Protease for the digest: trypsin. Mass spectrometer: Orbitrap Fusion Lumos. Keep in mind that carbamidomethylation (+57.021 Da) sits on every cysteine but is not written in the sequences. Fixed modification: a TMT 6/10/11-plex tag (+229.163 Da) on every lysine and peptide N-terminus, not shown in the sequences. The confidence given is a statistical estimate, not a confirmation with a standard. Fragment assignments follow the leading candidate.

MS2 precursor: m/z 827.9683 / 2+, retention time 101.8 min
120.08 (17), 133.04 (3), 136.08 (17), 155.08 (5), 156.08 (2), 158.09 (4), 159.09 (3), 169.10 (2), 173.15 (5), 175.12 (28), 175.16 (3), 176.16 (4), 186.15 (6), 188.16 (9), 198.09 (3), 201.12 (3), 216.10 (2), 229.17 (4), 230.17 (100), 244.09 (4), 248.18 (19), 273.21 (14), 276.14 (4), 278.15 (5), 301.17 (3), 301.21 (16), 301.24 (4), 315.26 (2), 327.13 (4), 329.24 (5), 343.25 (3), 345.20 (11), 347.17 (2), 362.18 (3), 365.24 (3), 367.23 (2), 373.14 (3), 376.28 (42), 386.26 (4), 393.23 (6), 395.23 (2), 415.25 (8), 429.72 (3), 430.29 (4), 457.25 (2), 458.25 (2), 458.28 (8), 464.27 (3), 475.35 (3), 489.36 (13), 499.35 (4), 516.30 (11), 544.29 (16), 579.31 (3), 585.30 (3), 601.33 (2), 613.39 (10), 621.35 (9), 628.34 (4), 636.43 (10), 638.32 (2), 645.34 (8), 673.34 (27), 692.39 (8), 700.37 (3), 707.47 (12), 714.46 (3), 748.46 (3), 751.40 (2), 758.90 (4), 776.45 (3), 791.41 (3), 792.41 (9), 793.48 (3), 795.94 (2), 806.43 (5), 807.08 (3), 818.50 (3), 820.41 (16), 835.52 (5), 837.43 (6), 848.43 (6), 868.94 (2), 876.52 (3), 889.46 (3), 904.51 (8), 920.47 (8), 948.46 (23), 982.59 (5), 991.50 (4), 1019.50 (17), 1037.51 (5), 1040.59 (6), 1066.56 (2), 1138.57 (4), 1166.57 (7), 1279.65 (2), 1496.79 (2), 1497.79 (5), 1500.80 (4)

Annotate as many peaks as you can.
imm F 120.08
cleaved tag 230.17
a(1) 273.21
b(1) 301.21
internal-FQA 347.17
internal-NEE 373.14
y(1) 376.28
b(2) 415.25
y(2) 489.36
a(3) 516.30
b(3) 544.29
y(3) 636.43
a(4) 645.34
b(4) 673.34
y(4) 707.47
a(5) 792.41
y(5)-NH3 818.50
b(5) 820.41
y(5) 835.52
a(6) 920.47
b(6) 948.46
y(6) 982.59
a(7) 991.50
b(7) 1019.50
a(8) 1138.57
b(8) 1166.57
b(9) 1279.65

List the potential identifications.
ANEEFQAFLK
Posterior probability: 99%
Alternatives: none

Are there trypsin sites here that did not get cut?
No, none.